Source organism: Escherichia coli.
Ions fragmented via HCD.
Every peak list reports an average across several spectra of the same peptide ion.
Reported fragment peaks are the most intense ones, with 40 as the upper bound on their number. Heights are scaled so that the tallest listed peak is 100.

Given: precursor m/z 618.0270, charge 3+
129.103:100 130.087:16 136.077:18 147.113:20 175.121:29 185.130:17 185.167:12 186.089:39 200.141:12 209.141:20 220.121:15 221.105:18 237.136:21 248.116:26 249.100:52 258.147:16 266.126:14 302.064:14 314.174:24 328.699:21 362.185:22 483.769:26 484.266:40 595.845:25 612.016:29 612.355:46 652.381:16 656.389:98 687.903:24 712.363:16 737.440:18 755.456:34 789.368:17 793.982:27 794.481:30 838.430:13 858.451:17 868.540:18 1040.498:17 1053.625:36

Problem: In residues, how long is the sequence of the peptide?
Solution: 16 amino acid residues.

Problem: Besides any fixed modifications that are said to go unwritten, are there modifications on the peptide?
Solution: No, there is none to report.

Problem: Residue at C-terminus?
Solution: Arginine, written R.

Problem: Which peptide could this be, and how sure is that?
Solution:
1. QHLVALHGQIVPQQKR (99%)

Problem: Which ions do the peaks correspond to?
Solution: 175.121 (y1); 656.389 (y5); 328.699 (y5²⁺); 755.456 (y6); 868.540 (y7); 1053.625 (y9); 595.845 (y10²⁺); 652.381 (y11²⁺); 687.903 (y12²⁺); 737.440 (y13²⁺); 793.982 (y14²⁺); 266.126 (b2); 248.116 (b2-H2O); 249.100 (b2-NH3); 362.185 (b3-NH3); 483.769 (b9-H2O²⁺); 484.266 (b9-NH3²⁺); 612.355 (prec-NH3³⁺); 185.130 (int(AL)); 186.089 (int(GQ)); 794.481 (y14²⁺ isotope)